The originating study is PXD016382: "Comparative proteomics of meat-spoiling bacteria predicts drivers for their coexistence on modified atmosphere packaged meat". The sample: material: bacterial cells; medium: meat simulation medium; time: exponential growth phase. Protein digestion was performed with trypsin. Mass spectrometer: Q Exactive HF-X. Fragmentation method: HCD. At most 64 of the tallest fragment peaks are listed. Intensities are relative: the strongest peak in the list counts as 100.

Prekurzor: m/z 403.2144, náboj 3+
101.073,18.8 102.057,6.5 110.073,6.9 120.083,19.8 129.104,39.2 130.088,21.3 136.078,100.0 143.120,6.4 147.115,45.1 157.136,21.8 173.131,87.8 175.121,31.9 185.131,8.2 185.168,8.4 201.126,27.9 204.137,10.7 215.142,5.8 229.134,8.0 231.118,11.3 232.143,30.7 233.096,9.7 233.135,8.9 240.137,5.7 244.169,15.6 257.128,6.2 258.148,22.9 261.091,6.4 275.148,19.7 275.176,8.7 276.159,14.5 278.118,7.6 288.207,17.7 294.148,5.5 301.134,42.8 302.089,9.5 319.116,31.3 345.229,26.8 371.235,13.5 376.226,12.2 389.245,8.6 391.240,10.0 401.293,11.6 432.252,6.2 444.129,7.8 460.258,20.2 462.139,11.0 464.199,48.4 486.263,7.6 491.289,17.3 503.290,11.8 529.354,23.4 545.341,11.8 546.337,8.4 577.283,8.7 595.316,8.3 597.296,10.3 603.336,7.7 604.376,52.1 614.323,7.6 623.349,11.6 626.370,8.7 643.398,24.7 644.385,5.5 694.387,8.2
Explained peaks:
147.115  y1
276.159  y2
389.245  y3
503.290  y4
301.134  b2
464.199  b3
577.283  b4
129.104  y1-H2O
130.088  y1-NH3
258.148  y2-H2O
371.235  y3-H2O
486.263  y4-NH3
614.323  y5-NH3
101.073  imm. Q
102.057  imm. E
110.073  imm. H
136.078  imm. Y
Possible peptides:
* YHYLQNLEK [99%]
Precursor mass error: +14.9 ppm
Backbone bonds with an ion: 7 of 8
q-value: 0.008
Residues the ladder does not order: Y1-H2